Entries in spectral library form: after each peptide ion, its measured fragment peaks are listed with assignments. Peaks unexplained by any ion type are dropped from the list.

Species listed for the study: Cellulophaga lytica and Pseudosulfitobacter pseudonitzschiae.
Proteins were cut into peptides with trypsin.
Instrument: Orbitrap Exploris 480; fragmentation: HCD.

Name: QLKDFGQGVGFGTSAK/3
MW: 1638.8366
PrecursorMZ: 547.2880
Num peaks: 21
101.071 85 a1
120.081 286 imm F
129.102 203 y1-H2O
147.113 59 y1
157.097 56 int(GV)
214.154 54 a2
305.183 71 y3
406.225 58 y4
429.215 63 b8-NH3++
463.251 236 y5
610.320 157 y6
615.309 73 b5-NH3
649.331 53 y7-H2O
667.341 999 y7
672.339 74 b6-NH3
689.357 110 b6
766.409 93 y8
823.430 251 y9
856.432 65 b8-H2O
857.415 91 b8-NH3
874.444 94 b8
Assignment confidence: firm

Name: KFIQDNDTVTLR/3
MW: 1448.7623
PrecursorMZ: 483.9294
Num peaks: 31
101.071 36 imm Q
120.081 43 imm F
173.129 53 int(TV-CO)
175.119 166 y1
201.124 29 int(TV)
230.078 39 int(DN)
233.165 33 int(FI-CO)
242.151 28 int(IQ)
261.160 27 int(FI)
276.170 49 b2
288.204 112 y2
361.260 32 a3
371.243 53 b3-H2O
372.225 47 b3-NH3
389.252 999 b3
473.161 28 int(QDND)
473.226 24 b8-NH3++
481.734 25 b8++
488.319 563 y4
500.291 55 b4-NH3
517.315 59 b4
589.367 291 y5
615.313 28 b5-NH3
632.341 93 b5
686.385 33 y6-H2O
704.396 104 y6
746.382 31 b6
844.385 29 b7-NH3
861.412 147 b7
944.445 73 b8-H2O
962.451 46 b8
Assignment confidence: firm

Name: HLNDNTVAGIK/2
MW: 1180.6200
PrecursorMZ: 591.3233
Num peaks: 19
110.071 937 imm H
129.102 857 y1-H2O
130.086 143 y1-NH3
143.118 218 int(VA-CO)
147.113 371 y1
171.112 130 int(VA)
223.155 631 a2
251.150 672 b2
317.219 214 y3
388.256 246 y4
397.694 101 b7++
445.172 149 int(NDNT)
702.414 120 y7
794.387 106 b7
817.444 143 y8
904.433 120 b9-H2O
931.485 999 y9
1035.514 115 b10
1044.569 493 y10
Assignment confidence: good